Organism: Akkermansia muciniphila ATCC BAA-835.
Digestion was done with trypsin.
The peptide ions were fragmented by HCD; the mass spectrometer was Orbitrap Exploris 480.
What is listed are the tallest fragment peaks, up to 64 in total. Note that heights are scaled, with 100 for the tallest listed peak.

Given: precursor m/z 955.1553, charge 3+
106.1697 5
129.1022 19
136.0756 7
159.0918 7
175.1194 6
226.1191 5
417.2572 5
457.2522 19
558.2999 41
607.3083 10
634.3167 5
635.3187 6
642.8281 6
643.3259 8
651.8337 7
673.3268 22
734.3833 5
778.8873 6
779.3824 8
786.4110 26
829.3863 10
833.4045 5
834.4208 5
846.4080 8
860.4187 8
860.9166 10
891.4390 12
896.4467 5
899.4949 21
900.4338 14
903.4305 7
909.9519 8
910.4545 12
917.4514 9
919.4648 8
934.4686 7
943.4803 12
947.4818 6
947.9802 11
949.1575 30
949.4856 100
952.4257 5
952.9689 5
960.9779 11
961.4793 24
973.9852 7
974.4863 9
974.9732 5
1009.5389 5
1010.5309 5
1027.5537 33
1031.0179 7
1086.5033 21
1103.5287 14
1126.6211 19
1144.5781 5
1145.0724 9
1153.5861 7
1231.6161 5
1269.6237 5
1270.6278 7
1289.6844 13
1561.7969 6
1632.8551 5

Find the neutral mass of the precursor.
That works out to 2862.444 Da: (m/z − 1.00728) × 3.

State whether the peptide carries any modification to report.
None.

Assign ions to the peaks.
y1+ 175.1194, y4+ 457.2522, y5+ 558.2999, y6+ 673.3268, y7+ 786.4110, y8+ 899.4949, y9+ 1027.5537, y10+ 1126.6211, y11+ 1289.6844, y14+ 1561.7969, b2+ 226.1191, b7+ 846.4080, b8+ 917.4514, b9+ 1103.5287, b10+ 1231.6161, b11++ 651.8337, b20++ 1153.5861, y9-NH3+ 1010.5309, b7-NH3+ 829.3863, b9-NH3+ 1086.5033, b10-H2O++ 607.3083, b11-H2O++ 642.8281, b11-NH3++ 643.3259, b14-H2O++ 778.8873, b14-NH3++ 779.3824, b15-H2O++ 860.4187, b15-NH3++ 860.9166, b16-H2O++ 909.9519, b17-H2O++ 973.9852, b18-NH3++ 1031.0179, b20-H2O++ 1144.5781, b20-NH3++ 1145.0724, precursor-H2O+++ 949.1575, precursor-NH3+++ 949.4856, imm Y 136.0756, imm W 159.0918, b16-H2O++ 13C 910.4545, b17-H2O++ 13C 974.4863

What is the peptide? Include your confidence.
QPSDRYVAWKAGSQYVQLLDTPANR
Probability: 0.99
Alternative assignments: -

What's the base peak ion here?
The signal at m/z 949.4856 is annotated precursor-NH3+++: the whole peptide after loss of ammonia.

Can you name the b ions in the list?
b2, b7, b8, b9, b10, b11 and b20.